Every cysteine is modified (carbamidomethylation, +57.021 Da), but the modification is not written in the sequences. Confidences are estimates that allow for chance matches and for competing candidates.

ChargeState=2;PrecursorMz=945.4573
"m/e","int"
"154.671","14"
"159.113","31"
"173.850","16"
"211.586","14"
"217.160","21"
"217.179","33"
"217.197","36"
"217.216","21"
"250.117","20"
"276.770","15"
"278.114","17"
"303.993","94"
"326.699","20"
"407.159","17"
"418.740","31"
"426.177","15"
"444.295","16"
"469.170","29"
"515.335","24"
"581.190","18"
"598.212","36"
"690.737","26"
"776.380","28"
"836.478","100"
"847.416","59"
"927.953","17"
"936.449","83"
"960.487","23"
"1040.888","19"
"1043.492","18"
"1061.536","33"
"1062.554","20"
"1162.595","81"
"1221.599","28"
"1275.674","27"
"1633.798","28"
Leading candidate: QQNDELTTLADDAQSLK
Match probability: 90%
Molecular formula: C77H128N22O33; Bond coverage: 7 of 16; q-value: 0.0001; Protein: Hook microtubule tethering protein 3 (HOOK3, A0A3Q1LF92); Protein's organism: Bos taurus; Observed mass: 1888.900 Da
Fragment ions: y7 = 776.38; y8 = 847.42; y9 = 960.49; y10 = 1061.54; y11 = 1162.60; y12 = 1275.67; y15 = 1633.80; b9 = 1043.49; b4-NH3 = 469.17; b5-NH3 = 598.21; precursor-H2O++ = 936.45

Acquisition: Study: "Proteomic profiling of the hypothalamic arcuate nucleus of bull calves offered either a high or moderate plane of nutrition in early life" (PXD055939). Source species: Bos taurus. Recorded for this sample: material: hypothalamic arcuate nucleus. Protein digestion was performed with trypsin. The spectra come from Q Exactive HF, and fragmentation was by HCD.